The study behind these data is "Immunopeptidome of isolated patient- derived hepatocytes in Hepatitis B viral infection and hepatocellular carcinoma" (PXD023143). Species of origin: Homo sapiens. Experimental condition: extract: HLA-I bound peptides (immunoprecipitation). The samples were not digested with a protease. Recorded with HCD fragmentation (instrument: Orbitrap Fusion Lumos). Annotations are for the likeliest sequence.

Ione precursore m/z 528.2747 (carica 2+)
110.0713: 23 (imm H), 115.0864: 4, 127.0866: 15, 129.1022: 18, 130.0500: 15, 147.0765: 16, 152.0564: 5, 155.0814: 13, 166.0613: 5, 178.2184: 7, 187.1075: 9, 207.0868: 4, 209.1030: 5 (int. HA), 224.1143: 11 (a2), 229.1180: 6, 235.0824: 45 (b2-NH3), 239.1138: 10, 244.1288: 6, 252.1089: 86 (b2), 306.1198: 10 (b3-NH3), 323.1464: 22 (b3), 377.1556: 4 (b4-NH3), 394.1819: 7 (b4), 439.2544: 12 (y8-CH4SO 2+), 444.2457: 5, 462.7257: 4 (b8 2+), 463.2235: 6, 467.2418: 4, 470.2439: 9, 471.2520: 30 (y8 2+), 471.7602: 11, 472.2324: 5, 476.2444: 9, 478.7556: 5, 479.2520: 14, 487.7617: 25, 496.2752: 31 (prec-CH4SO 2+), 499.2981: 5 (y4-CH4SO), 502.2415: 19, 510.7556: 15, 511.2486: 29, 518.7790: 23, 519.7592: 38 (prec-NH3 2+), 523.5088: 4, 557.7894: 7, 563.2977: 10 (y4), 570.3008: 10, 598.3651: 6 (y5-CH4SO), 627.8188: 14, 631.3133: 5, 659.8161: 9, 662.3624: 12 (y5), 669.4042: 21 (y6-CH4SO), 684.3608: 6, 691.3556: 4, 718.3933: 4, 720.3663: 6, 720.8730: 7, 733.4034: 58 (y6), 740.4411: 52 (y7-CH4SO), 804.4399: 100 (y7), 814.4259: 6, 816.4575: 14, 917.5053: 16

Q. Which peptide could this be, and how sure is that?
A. {"NHAAVRQM[+15.9949]L": 0.99}

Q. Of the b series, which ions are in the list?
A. b2, b3, b4 and b8.